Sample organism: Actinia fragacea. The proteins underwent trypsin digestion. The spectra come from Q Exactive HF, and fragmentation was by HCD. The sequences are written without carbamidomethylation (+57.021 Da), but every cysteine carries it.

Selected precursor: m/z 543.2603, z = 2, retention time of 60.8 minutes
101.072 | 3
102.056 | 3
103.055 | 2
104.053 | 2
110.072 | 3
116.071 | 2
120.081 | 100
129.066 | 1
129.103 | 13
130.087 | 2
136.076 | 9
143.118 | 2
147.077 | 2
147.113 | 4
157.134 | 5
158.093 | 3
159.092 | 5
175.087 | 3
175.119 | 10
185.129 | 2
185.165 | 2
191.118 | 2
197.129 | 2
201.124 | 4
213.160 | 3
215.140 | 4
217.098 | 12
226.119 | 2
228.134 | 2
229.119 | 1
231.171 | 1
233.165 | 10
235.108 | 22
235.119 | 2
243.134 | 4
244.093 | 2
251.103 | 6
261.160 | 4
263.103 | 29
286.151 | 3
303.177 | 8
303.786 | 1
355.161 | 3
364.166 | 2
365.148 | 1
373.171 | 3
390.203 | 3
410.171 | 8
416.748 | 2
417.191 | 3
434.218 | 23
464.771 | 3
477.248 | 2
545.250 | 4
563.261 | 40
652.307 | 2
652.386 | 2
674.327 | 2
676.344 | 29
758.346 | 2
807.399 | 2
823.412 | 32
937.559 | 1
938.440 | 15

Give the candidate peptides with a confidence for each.
FDFLEMGAR
Estimated confidence: 99%

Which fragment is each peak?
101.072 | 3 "GA-CO internal"
102.056 | 3 "imm E"
103.055 | 2 "unknown"
104.053 | 2 "imm M"
110.072 | 3 "unknown"
116.071 | 2 "unknown"
120.081 | 100 "imm F"
129.066 | 1 "GA internal"
129.103 | 13 "unknown"
130.087 | 2 "unknown"
136.076 | 9 "unknown"
143.118 | 2 "unknown"
147.077 | 2 "unknown"
147.113 | 4 "unknown"
157.134 | 5 "unknown"
158.093 | 3 "y1-NH3"
159.092 | 5 "unknown"
175.087 | 3 "unknown"
175.119 | 10 "y1"
185.129 | 2 "unknown"
185.165 | 2 "unknown"
191.118 | 2 "unknown"
197.129 | 2 "unknown"
201.124 | 4 "unknown"
213.160 | 3 "unknown"
215.140 | 4 "LE-CO internal"
217.098 | 12 "unknown"
226.119 | 2 "unknown"
228.134 | 2 "unknown"
229.119 | 1 "unknown"
231.171 | 1 "unknown"
233.165 | 10 "FL-CO internal"
235.108 | 22 "a2"
235.119 | 2 "unknown"
243.134 | 4 "LE internal"
244.093 | 2 "unknown"
251.103 | 6 "unknown"
261.160 | 4 "FL internal"
263.103 | 29 "b2"
286.151 | 3 "y3-NH3"
303.177 | 8 "y3"
303.786 | 1 "unknown"
355.161 | 3 "unknown"
364.166 | 2 "unknown"
365.148 | 1 "unknown"
373.171 | 3 "unknown"
390.203 | 3 "FLE internal"
410.171 | 8 "b3"
416.748 | 2 "unknown"
417.191 | 3 "y4-NH3"
434.218 | 23 "y4"
464.771 | 3 "unknown"
477.248 | 2 "unknown"
545.250 | 4 "y5-H2O"
563.261 | 40 "y5"
652.307 | 2 "unknown"
652.386 | 2 "unknown"
674.327 | 2 "unknown"
676.344 | 29 "y6"
758.346 | 2 "unknown"
807.399 | 2 "unknown"
823.412 | 32 "y7"
937.559 | 1 "unknown"
938.440 | 15 "y8"

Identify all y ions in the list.
y1, y3, y4, y5, y6, y7 and y8.

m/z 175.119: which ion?
Peak at m/z 175.119, assigned y1: the last residue (R), charge 1+.

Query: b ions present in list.
b2 and b3.

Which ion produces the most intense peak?
That's imm F at m/z 120.081, in other words the immonium ion of phenylalanine.